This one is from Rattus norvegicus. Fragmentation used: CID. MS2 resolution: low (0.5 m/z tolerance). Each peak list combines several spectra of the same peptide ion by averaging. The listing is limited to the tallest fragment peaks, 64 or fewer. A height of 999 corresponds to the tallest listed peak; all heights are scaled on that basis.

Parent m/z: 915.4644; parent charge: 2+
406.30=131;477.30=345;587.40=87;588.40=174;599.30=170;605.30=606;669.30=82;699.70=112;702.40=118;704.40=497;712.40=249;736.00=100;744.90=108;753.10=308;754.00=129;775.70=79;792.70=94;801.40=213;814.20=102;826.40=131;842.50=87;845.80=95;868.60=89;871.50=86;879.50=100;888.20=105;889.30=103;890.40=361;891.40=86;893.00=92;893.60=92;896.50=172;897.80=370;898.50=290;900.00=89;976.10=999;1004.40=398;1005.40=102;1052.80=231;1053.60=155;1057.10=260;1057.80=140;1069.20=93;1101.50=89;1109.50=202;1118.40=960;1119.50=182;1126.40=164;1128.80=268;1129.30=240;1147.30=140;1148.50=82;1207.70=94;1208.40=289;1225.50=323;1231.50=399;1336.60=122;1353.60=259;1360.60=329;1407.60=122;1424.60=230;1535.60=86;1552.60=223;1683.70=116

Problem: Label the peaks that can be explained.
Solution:
406.30  y3 +QMK
477.30  y4 +A
605.30  y5 +Q
704.40  y6 +V
890.40  y7 +W
1004.40  y8 +N
1118.40  y9 +N
1231.50  y10 +I
1360.60  y11 +E
744.90  y12^2+ +Q
801.40  y13^2+ +L
599.30  b5
712.40  b6 +I
826.40  b7 +N
1126.40  b9 +NW
1225.50  b10 +V
1353.60  b11 +Q
1424.60  b12 +A
1552.60  b13 +Q
1683.70  b14 +M
1101.50  y9-17
1109.50  b9-17
1208.40  b10-17
1336.60  b11-17
1407.60  b12-17
1535.60  b13-17
891.40  y7 iso1
1005.40  y8 iso1
1119.50  y9 iso1

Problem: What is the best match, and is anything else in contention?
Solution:
1) IDLQEINNWVQAQMK (confidence 99%)